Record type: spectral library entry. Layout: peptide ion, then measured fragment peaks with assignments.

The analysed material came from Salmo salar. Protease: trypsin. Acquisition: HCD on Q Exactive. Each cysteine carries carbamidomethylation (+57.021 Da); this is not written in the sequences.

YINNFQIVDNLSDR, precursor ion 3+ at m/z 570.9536
101.071 20 imm(Q)
104.053 100
115.087 16
120.081 100 imm(F)
129.102 59
130.086 50
136.075 54 imm(Y)
147.113 60
173.128 20
175.118 54 y1
249.160 34 a2
262.140 28
277.156 16 b2
376.160 20 internal NNF
377.176 34 y3
440.759 21
479.678 17
490.257 16 y4
505.236 20 b4
520.548 14
526.555 26
526.886 50
604.303 32 y5
609.223 22
667.751 36
668.245 31
676.767 23
702.303 15 y6-NH3
715.769 19
716.272 26
719.328 84 y6
725.274 17
732.282 23
780.346 18
780.818 15
789.331 43
789.821 25
818.397 36 y7
931.478 20 y8
1026.427 20
Chance of being right: 99%

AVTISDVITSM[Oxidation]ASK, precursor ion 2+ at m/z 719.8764
115.087 31
129.103 26 y1-H2O
130.086 19 y1-NH3
136.076 21
143.082 37
143.118 78 a2
147.113 35 y1
171.113 91 b2
183.113 16 internal VT-H2O
187.145 100 internal TI-CO
201.124 22 internal VT
215.139 36 internal TI
227.139 14
228.135 49
246.182 24
254.151 80 b3-H2O
256.167 23
272.161 72 b3
302.136 11 internal SDV
302.172 11 internal TIS
305.182 12 y3
339.239 16
357.213 12
367.235 19 b4-H2O
445.279 41
452.221 12 y4
498.257 14
539.251 23 y5
558.361 31
576.302 16 y6-CH4SO
623.318 11
640.299 39 y6
689.387 23 y7-CH4SO
753.383 34 y7
852.464 44
903.469 13
966.508 27
967.491 28
990.513 39 y10-CH4SO
1054.511 63 y10
Chance of being right: 99%

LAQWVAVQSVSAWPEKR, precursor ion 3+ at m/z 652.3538
101.071 47 imm(Q)
104.053 30
120.081 24
129.102 29
130.087 21
136.076 41
143.118 47
147.113 29
157.134 36 a2
159.092 42 imm(W)
159.113 100
171.113 43
175.119 30 y1
185.128 26 b2
187.108 28
187.144 12
200.102 16
215.140 12
228.135 14
235.107 12
254.150 17
258.160 12
272.160 23
303.213 23 y2
313.187 22 b3
355.199 14 internal PEK
357.250 20
397.186 12
529.309 40 y4
585.309 12 y10-H2O^2
646.365 16
679.368 17 y12^2
715.388 14 y5
786.422 13 y6
809.428 22
873.456 42 y7
972.509 19
1059.554 20 y9
1116.547 28
1187.629 13 y10
Chance of being right: 99%

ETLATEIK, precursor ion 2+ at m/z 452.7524
102.055 21 a1
110.071 100
120.081 36
129.102 94 y1-H2O
130.086 51 y1-NH3
136.076 39
140.071 63
147.113 82 y1
155.081 15 internal AT-H2O
157.133 16 internal LA-CO
158.081 17
167.081 13
173.092 17 internal AT
175.119 33
185.092 44
185.128 14 internal LA
187.144 17 internal TL-CO
195.076 16
203.102 34 a2
213.087 45 b2-H2O
215.139 15 internal TL
226.154 12
231.097 40 b2
235.119 16
244.166 19
260.197 73 y2
280.165 29
284.122 30 internal ATE-H2O
302.134 27 internal ATE
308.159 32
326.171 33 b3-H2O
371.228 23 y3-H2O
389.239 19 y3
397.208 26 b4-H2O
415.220 18 b4
422.690 12
490.287 59 y4
543.311 22 y5-H2O
561.324 100 y5
674.408 40 y6
Chance of being right: 99%